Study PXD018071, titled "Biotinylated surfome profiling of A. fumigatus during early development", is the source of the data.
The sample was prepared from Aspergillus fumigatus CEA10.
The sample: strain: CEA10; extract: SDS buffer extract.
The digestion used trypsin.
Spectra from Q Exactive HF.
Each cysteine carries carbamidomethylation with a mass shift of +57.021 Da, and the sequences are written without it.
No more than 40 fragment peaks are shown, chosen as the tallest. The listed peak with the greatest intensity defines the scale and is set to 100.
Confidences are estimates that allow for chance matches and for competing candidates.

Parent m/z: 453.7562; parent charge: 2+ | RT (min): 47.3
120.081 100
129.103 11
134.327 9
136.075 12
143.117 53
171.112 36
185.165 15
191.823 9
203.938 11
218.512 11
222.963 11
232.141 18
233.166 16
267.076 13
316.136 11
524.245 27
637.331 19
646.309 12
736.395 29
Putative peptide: AVVLYEGR
Estimated confidence: secure
Competing matches: nothing close
PTMs: none
Chemical formula: C41H67N11O12
Monoisotopic mass: 905.4971 Da
Precursor mass error: +0.9 ppm
Share of listed intensity explained: 46%
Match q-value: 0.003
Protein's organism: Aspergillus fumigatus
Neutral mass: 905.498 Da
Fragment assignments:
120.081 100 n/a
129.103 11 n/a
134.327 9 n/a
136.075 12 Y immonium
143.117 53 a2
171.112 36 b2
185.165 15 n/a
191.823 9 n/a
203.938 11 n/a
218.512 11 n/a
222.963 11 n/a
232.141 18 y2
233.166 16 n/a
267.076 13 n/a
316.136 11 n/a
524.245 27 y4
637.331 19 y5
646.309 12 n/a
736.395 29 y6